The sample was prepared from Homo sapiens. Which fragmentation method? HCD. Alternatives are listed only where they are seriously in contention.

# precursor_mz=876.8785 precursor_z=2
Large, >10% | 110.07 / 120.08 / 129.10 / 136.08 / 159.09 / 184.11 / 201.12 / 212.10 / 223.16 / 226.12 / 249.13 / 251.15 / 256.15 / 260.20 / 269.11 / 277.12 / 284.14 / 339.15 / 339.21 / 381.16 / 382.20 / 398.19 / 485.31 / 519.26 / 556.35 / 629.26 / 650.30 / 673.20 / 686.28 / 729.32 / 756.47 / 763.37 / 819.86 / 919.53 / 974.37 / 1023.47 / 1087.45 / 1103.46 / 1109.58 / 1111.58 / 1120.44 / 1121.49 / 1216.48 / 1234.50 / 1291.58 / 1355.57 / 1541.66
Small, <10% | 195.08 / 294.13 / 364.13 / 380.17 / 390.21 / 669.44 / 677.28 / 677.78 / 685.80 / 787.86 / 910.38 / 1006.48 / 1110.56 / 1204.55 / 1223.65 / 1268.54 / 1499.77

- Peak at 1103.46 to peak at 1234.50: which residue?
  Spacing 131.04 -> methionine (M), residue mass 131.04.

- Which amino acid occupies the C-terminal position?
  Tyrosine, symbol Y.

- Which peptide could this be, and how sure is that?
  1) NPWSM[+15.9949]DENLMHISY (confidence 99%)

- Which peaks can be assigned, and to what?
  269.11 -> y(2); 382.20 -> y(3); 519.26 -> y(4); 650.30 -> y(5); 763.37 -> y(6); 1006.48 -> y(8); 1121.49 -> y(9); 1268.54 -> y(10); 1355.57 -> y(11); 1541.66 -> y(12); 819.86 -> y(13)^2; 212.10 -> b(2); 398.19 -> b(3); 1103.46 -> b(9); 1234.50 -> b(10); 686.28 -> b(11)^2; 787.86 -> y(13)-CH4SO^2; 195.08 -> b(2)-NH3; 380.17 -> b(3)-H2O; 381.16 -> b(3)-NH3; 1216.48 -> b(10)-H2O; 677.28 -> b(11)-H2O^2; 184.11 -> a(2); 201.12 -> int. IS; 223.16 -> int. HI-CO; 251.15 -> int. HI; 256.15 -> int. PW-CO; 284.14 -> int. PW; 110.07 -> H immonium; 136.08 -> Y immonium; 159.09 -> W immonium; 677.78 -> b(11)-H2O^2 isotope

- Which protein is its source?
  Argininosuccinate synthase (ASS1, P00966), residues 177 to 190.